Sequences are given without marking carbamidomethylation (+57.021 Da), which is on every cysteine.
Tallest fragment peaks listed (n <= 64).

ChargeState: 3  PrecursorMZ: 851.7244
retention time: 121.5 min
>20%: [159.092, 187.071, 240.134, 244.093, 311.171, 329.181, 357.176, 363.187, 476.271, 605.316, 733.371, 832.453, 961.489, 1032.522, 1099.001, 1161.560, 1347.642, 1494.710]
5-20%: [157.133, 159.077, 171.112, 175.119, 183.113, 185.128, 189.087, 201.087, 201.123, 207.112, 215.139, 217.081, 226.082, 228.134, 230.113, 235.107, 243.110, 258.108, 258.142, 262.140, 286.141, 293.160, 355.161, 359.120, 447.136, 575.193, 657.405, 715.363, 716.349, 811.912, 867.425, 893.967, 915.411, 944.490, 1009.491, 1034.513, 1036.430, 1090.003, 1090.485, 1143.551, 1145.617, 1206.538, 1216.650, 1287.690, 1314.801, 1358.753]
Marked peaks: y2 262.140 | y3 363.187 | y4 476.271 | y5 605.316 | y6 733.371 | y8 961.489 | y9 1032.522 | y10 1161.560 | y11 1347.642 | y12 1494.710 | y13²⁺ 811.912 | y18²⁺ 1099.001 | b2 187.071 | b3 244.093 | b4 357.176 | y6-H2O 715.363 | y6-NH3 716.349 | y10-H2O 1143.551 | y14-NH3²⁺ 867.425 | y18-H2O²⁺ 1090.003 | y18-NH3²⁺ 1090.485 | b3-H2O 226.082 | a2 159.077 | a4 329.181 | GI internal 171.112 | IS-H2O internal 183.113 | SE-CO internal 189.087 | EA internal 201.087 | IS internal 201.123 | LT internal 215.139 | SE internal 217.081 | VQ internal 228.134 | QE-CO internal 230.113 | GIS-H2O internal 240.134 | QE internal 258.108 | GIS internal 258.142 | DGI internal 286.141 | DDQ internal 359.120 | SEDD internal 447.136 | imm W 159.092
Proposed peptide: ADGISEDDQKFWEAEVQELTDK (0.99)
Mods: none
Chemical formula: C110H165N27O43
Mass error: -1.6 ppm
Share of listed intensity explained: 72%
Backbone bonds with an ion: 14 of 21
Protein match: Ribosome-recycling factor (frr, Q5LSV2)
Position in protein: 147-168
Precursor neutral mass: 2552.151 Da

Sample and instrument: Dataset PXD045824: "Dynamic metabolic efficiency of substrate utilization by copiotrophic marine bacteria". The study covers Alteromonas macleodii and Ruegeria pomeroyi DSS-3. Recorded for this sample: strain: DSS-3; material: cells; medium: glucose + acetate. Digestion protease: trypsin. The data come from Orbitrap Fusion.